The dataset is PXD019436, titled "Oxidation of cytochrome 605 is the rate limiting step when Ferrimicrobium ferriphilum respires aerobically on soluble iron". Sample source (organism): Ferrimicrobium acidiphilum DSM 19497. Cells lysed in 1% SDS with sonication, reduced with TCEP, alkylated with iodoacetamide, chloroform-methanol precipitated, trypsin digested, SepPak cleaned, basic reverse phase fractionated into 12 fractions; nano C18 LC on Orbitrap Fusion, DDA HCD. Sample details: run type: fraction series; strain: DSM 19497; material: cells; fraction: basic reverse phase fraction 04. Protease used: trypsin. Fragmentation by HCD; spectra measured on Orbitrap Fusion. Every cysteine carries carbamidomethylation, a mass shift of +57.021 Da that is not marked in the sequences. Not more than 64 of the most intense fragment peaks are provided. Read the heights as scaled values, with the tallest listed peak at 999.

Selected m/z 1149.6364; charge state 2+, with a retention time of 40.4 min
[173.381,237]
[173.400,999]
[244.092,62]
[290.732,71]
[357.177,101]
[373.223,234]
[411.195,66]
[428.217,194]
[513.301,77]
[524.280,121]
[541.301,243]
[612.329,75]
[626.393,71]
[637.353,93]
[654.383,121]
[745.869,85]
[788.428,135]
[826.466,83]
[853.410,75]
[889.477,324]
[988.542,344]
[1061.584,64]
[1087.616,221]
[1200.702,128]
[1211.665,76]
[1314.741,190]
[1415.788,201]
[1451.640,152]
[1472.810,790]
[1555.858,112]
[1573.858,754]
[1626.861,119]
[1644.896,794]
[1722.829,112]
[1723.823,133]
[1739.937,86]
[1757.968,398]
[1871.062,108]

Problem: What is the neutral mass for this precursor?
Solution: Subtract 1.00728 from the m/z and multiply the result by 2: 2297.258 Da.

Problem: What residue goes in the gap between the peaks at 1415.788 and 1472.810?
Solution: The gap is 57.022, which matches glycine (G), residue mass 57.021.

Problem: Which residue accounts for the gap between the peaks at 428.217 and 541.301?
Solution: Observed 113.084, residue mass 113.084, matched to leucine or isoleucine (L/I).

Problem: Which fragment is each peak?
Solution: 373.223 (y3), 788.428 (y7), 889.477 (y8), 988.542 (y9), 1087.616 (y10), 1200.702 (y11), 1314.741 (y12), 1415.788 (y13), 1472.810 (y14), 1573.858 (y15), 1644.896 (y16), 1757.968 (y17), 1871.062 (y18), 428.217 (b4), 541.301 (b5), 654.383 (b6), 826.466 (b8), 1211.665 (b12), 1555.858 (y15-H2O), 637.353 (b6-NH3), 513.301 (a5), 626.393 (a6), 244.092 (internal NE), 357.177 (internal NEL)

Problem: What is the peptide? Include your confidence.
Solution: LANELLATGTNLVVTSNTLPTR (prob. 0.99)

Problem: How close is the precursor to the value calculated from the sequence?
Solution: Computed m/z 1149.6368, giving -0.4 ppm error.

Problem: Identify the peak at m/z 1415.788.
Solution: m/z 1415.788 represents y13, namely the last 13 residues (TNLVVTSNTLPTR), charge 1+.

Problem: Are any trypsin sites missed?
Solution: There are none.